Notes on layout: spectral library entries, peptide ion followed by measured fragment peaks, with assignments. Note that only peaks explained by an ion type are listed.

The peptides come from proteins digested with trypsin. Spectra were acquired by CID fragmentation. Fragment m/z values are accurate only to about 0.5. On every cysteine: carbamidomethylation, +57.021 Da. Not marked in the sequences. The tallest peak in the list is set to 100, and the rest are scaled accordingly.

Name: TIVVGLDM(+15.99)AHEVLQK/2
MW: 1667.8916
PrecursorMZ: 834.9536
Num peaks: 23
388.34 18 y3
487.51 22 y4
616.58 30 y5
628.99 75 y11^2+
698.39 22 b7
728.09 100 y13^2+
753.48 17 y6
817.58 20 a8
824.51 14 y7
825.89 68 p-H2O^2+
971.58 41 y8
972.74 20 y8 iso1
1086.67 15 y9
1199.68 14 y10
1200.86 12 y10 iso1
1256.62 61 y11
1257.72 22 y11 iso1
1281.75 64 b12
1282.60 41 b12 iso1
1394.66 38 b13
1395.79 33 b13 iso1
1522.89 21 b14
1523.88 12 b14 iso1
Confidence: 99%

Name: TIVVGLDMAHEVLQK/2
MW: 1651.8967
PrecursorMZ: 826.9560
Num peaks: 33
314.21 12 b3
388.36 20 y3
487.40 18 y4
565.46 15 b6-H2O
616.41 29 y5
617.55 13 y5 iso1
621.20 36 y11^2+
670.66 100 y12^2+
698.50 17 b7
719.86 95 y13^2+
753.48 42 y6
754.48 15 y6 iso1
818.00 35 p-H2O^2+
955.61 50 y8
956.57 16 y8 iso1
1037.65 23 b10
1038.48 13 b10 iso1
1070.56 53 y9
1071.64 34 y9 iso1
1148.68 12 b11-H2O
1166.51 31 b11
1167.71 17 b11 iso1
1183.70 15 y10
1240.67 62 y11
1241.70 35 y11 iso1
1265.66 49 b12
1266.71 33 b12 iso1
1339.86 19 y12
1340.78 17 y12 iso1
1378.75 46 b13
1379.77 21 b13 iso1
1506.71 29 b14
1507.79 21 b14 iso1
Confidence: 99%